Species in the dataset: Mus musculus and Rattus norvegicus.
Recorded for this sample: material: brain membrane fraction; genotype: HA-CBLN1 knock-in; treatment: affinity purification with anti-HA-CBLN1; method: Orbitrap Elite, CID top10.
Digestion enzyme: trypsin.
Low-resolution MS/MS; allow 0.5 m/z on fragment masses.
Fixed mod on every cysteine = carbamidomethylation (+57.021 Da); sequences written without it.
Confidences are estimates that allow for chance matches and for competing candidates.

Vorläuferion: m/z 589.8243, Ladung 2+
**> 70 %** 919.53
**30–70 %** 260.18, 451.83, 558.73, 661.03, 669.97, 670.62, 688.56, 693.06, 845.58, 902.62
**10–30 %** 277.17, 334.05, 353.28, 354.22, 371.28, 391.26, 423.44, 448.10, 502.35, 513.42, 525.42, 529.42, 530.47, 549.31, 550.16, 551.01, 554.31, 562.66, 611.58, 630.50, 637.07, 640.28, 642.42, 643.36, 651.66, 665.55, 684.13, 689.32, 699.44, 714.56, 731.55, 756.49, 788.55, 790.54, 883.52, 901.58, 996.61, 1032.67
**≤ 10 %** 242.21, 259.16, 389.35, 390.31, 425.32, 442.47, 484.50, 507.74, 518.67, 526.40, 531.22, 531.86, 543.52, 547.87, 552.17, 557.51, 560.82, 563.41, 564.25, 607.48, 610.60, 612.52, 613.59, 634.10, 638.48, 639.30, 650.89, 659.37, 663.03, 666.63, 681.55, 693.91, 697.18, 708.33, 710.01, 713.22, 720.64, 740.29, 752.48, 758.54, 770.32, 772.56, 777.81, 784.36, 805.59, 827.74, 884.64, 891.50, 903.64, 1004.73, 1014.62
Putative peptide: (fo)-TFGGGTKLEIK (favoured, 80%) or (fo)-TFGGGTKLELK (outside chance, 5%)
Mass alone cannot separate the I and L versions.
Neutral mass: 1177.634 Da
Peak identities, taking the likeliest candidate: 242.21 -> y2-H2O | 259.16 -> b2-H2O | 260.18 -> y2 | 277.17 -> b2 | 371.28 -> y3-H2O | 389.35 -> y3 | 391.26 -> b4 | 423.44 -> y8²⁺ | 451.83 -> y9²⁺ | 502.35 -> y4 | 525.42 -> y10²⁺ | 549.31 -> b6 | 630.50 -> y5 | 659.37 -> b7-H2O | 714.56 -> y6-NH3 | 731.55 -> y6 | 772.56 -> b8-H2O | 788.55 -> y7 | 790.54 -> b8 | 845.58 -> y8 | 891.50 -> a9 | 901.58 -> b9-H2O | 902.62 -> y9 | 903.64 -> y9 iso1 | 919.53 -> b9 | 1014.62 -> b10-H2O | 1032.67 -> b10 or y10-NH3